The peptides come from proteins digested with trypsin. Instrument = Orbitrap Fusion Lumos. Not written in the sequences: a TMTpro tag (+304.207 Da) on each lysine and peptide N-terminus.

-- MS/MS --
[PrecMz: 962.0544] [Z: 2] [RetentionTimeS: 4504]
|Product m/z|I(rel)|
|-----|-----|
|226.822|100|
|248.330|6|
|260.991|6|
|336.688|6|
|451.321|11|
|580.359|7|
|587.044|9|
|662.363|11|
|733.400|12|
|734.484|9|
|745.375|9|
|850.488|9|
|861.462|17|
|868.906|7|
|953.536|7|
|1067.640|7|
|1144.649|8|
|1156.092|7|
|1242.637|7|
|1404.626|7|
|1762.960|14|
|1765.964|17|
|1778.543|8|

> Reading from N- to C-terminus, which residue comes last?
Lysine [K].

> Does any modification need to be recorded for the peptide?
No, nothing to report.

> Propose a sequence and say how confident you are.
EEVAQVLAQAEK
Match confidence: confident, 99%
Runners-up: none

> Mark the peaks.
861.462: b5, 733.400: b4, 451.321: y1, 662.363: b3, 850.488: y5, 1144.649: b8, 953.536: p-NH3²⁺, 580.359: y2

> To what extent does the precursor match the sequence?
The expected m/z is 962.0558, making the error -1.4 ppm.

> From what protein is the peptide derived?
VOC domain-containing protein (Bd3632, Q6MHB8), residues 89 to 100.